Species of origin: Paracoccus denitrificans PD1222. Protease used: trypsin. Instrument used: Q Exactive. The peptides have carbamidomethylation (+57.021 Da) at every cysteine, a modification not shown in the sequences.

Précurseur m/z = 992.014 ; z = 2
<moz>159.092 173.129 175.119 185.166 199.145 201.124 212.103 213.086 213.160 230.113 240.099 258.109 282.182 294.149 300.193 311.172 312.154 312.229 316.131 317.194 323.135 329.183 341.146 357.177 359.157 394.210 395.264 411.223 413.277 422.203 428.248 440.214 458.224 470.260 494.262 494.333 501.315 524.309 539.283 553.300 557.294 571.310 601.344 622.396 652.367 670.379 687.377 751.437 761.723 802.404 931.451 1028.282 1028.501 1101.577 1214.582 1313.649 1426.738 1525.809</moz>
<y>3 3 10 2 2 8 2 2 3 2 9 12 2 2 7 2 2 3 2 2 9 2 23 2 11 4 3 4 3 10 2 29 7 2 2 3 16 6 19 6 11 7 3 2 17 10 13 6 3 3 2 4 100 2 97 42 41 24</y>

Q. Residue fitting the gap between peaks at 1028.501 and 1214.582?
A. Peak-to-peak difference 186.081; matches tryptophan (W), residue mass 186.079.

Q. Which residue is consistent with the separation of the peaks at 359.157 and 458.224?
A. Peak-to-peak difference 99.067; matches valine (V), residue mass 99.068.

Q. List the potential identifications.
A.
1) EQTVVLVWPEDADIAAAR - firm, 99%

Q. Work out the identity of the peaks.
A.
175.119  y1
317.194  y3
501.315  y5
687.377  y7
802.404  y8
931.451  y9
1028.501  y10
1214.582  y11
1313.649  y12
1426.738  y13
1525.809  y14
258.109  b2
359.157  b3
458.224  b4
557.294  b5
670.379  b6
240.099  b2-H2O
341.146  b3-H2O
440.214  b4-H2O
539.283  b5-H2O
652.367  b6-H2O
751.437  b7-H2O
230.113  a2
173.129  int TV-CO
185.166  int VL-CO
199.145  int VV
201.124  int TV
213.160  int VL
282.182  int TVV-H2O
300.193  int TVV
311.172  int QTV-H2O
312.229  int VVL
329.183  int QTV
413.277  int TVVL
428.248  int QTVV
159.092  imm. W

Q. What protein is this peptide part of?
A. GreA/GreB family elongation factor (Pden_4724, A1BB91), residues 73 to 90.